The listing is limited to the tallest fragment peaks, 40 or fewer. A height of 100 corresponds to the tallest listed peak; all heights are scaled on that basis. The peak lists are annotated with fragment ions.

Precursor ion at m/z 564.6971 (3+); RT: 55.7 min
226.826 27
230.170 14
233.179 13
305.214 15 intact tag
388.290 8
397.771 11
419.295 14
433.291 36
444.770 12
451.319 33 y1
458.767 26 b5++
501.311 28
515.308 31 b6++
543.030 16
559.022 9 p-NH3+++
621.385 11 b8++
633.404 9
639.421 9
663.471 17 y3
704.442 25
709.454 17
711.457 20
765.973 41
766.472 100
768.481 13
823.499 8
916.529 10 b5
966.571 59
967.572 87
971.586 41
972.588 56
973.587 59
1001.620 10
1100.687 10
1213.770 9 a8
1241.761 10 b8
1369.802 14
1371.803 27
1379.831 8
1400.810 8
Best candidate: (+304.21)-RINNNIVLK(+304.21), probability 90%
Modifications: a TMTpro tag on the N-terminus and a TMTpro tag on K9
Calculated monoisotopic mass: 1691.0703 Da
Precursor mass error: -0.5 ppm
Matched intensity: 17%
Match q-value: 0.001
Measured neutral mass: 1691.069 Da

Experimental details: The enzyme used for digestion was trypsin. Mass spectrometer used: Orbitrap Fusion Lumos.